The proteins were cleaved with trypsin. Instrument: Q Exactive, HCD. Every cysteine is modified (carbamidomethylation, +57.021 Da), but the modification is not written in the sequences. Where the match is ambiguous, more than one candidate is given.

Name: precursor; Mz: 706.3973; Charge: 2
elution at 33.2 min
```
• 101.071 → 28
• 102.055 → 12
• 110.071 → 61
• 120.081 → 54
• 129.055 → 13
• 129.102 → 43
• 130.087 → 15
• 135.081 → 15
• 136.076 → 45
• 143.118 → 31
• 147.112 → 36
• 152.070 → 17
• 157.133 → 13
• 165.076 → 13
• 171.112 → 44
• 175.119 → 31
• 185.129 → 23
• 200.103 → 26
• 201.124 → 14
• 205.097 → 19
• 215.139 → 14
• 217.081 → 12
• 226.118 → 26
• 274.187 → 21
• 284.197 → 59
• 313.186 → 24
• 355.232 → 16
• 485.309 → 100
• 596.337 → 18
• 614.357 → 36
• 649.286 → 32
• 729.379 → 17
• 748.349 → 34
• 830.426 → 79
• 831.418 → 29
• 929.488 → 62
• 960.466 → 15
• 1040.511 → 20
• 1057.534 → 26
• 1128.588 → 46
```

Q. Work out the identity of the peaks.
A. 101.071 imm Q, 102.055 imm E, 129.102 y_1-18, 130.087 y_1-17, 143.118 a_2, 147.112 y_1, 157.133 IA-28 internal, 171.112 b_2, 185.129 IA internal, 200.103 AQ internal, 201.124 VT internal, 217.081 TD internal, 226.118 PQ internal, 284.197 b_3, 313.186 IAQ internal, 355.232 b_4, 485.309 y_4, 596.337 y_5-18, 614.357 y_5, 729.379 y_6, 830.426 y_7, 929.488 y_8, 1040.511 y_9-17, 1057.534 y_9, 1128.588 y_10

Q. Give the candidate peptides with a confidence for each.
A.
* GLIAQVTDEPQIK (prob. 0.99)

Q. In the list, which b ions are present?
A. b2, b3 and b4.

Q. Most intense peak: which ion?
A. Peak at m/z 485.309, assigned y_4: the last 4 residues (PQIK), charge 1+.

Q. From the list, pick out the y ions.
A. y1, y4, y5, y6, y7, y8, y9 and y10.